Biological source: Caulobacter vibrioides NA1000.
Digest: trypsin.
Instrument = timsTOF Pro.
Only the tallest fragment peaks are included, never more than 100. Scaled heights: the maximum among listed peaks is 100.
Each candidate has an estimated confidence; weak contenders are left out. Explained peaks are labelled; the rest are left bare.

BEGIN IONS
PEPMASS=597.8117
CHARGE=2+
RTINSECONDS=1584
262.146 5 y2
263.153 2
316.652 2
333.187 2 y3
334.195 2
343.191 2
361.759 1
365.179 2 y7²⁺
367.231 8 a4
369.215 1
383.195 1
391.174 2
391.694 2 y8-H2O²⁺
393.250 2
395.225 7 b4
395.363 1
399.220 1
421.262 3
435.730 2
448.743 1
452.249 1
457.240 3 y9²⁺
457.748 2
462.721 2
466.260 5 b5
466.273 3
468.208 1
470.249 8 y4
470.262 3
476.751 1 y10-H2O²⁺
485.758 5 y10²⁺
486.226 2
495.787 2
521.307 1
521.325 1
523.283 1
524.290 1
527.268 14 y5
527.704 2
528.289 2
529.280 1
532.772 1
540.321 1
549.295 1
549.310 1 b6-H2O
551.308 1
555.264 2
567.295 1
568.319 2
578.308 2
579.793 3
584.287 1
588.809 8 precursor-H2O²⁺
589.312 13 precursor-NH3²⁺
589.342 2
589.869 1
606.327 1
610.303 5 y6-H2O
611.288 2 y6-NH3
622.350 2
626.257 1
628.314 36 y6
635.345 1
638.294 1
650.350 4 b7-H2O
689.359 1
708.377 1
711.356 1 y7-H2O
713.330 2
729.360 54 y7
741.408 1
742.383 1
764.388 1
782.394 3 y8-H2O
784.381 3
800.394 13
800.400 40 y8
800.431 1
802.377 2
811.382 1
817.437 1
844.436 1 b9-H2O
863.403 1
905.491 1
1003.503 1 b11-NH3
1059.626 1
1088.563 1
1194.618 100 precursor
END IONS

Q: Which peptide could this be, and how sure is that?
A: [Gln->pyro-Glu]-QLGLATTGHASR [0.99]

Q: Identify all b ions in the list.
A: b4 and b5.

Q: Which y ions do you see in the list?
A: y2, y3, y4, y5, y6, y7, y8, y9 and y10.